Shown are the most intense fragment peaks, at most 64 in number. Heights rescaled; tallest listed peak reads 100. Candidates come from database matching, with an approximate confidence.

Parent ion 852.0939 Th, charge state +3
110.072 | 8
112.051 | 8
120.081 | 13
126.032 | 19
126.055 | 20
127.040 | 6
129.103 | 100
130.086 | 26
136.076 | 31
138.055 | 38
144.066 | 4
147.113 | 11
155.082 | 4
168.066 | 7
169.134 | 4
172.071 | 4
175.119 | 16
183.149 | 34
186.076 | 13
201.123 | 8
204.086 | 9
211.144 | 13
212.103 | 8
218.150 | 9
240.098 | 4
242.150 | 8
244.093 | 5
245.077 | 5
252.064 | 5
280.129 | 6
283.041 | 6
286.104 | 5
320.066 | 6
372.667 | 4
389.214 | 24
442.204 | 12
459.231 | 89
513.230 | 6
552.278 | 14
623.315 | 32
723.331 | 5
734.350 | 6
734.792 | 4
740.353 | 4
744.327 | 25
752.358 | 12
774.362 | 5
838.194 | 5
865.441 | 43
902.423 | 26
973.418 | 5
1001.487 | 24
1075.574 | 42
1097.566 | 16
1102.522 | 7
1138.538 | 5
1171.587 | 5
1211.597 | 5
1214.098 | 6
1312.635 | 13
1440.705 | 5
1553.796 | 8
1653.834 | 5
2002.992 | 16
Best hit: no reliable match
Neutral mass: 2553.260 Da

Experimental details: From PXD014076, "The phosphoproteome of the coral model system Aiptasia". Taxon: Exaiptasia diaphana. Recorded for this sample: material: whole anemones; extract: TiO2 phosphopeptide enrichment after high pH fractionation. Digestion of the proteins employed trypsin. These are deconvoluted peaks, so an ion of higher charge, the precursor included, can appear at its 1+ m/z.